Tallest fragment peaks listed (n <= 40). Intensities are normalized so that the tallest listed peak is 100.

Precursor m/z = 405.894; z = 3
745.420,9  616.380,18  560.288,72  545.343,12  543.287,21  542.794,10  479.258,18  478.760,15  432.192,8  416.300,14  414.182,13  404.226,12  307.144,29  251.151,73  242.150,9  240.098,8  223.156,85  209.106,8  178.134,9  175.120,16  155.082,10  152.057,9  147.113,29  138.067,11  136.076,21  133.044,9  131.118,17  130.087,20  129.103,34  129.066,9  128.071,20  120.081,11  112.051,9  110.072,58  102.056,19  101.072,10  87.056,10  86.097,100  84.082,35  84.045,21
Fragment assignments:
  147.11 y1
  416.30 y3
  545.34 y4
  616.38 y5
  745.42 y6
  242.15 b2
  129.10 y1-H2O
  130.09 y1-NH3
  478.76 y8-H2O^2
  479.26 y8-NH3^2
  542.79 y9-H2O^2
  543.29 y9-NH3^2
  84.05 Imm-E-H2O
  84.08 Imm-K-NH3
  86.10 Imm-L/I
  101.07 Imm-Q
  102.06 Imm-E
Top candidate: LQQTEAELRK, probability 0.99
Elemental formula: C51H90N16O18; Source protein: Valine--tRNA ligase (VARS1, P26640); Residues: 1243-1252; Organism: Homo sapiens; Order not fixed by the main ion series: L1-Q2, Q3-T4, L8-R9

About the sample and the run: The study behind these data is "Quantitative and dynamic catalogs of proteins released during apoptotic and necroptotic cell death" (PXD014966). Sample from Homo sapiens. Sample conditions: time: 3 h; method: label-free. Proteolytic enzyme: trypsin. Acquired with HCD fragmentation.